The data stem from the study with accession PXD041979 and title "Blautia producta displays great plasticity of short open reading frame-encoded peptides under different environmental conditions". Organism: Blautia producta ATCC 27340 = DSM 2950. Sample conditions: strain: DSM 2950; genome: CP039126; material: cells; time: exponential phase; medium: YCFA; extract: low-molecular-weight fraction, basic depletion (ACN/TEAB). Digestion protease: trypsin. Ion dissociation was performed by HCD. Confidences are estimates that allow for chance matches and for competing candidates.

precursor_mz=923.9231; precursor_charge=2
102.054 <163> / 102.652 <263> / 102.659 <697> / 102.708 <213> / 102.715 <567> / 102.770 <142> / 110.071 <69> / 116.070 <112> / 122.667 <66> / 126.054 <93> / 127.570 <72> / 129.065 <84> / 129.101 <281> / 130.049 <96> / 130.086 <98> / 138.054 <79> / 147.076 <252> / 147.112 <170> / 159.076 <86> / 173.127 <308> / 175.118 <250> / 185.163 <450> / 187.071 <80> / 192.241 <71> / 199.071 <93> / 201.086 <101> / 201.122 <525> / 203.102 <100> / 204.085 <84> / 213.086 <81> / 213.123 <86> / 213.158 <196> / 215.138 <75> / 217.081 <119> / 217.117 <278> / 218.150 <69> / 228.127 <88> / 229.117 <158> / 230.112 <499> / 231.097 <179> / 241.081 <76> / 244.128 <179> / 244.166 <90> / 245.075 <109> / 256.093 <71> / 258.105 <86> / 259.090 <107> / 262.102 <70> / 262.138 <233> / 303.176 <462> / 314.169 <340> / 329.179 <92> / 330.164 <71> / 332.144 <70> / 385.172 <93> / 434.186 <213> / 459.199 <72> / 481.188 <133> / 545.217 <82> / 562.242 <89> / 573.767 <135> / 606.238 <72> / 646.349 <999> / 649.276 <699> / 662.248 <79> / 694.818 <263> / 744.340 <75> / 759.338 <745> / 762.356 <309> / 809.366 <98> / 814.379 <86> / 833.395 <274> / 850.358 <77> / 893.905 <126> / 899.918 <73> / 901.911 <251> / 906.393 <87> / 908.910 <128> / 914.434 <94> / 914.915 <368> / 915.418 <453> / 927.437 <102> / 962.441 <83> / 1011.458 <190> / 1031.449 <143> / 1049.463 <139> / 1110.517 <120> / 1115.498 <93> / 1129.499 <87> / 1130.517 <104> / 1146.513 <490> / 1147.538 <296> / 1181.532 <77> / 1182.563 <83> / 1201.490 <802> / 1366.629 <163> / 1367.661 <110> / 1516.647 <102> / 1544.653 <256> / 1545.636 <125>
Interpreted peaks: nothing assigned
Sequence: unidentified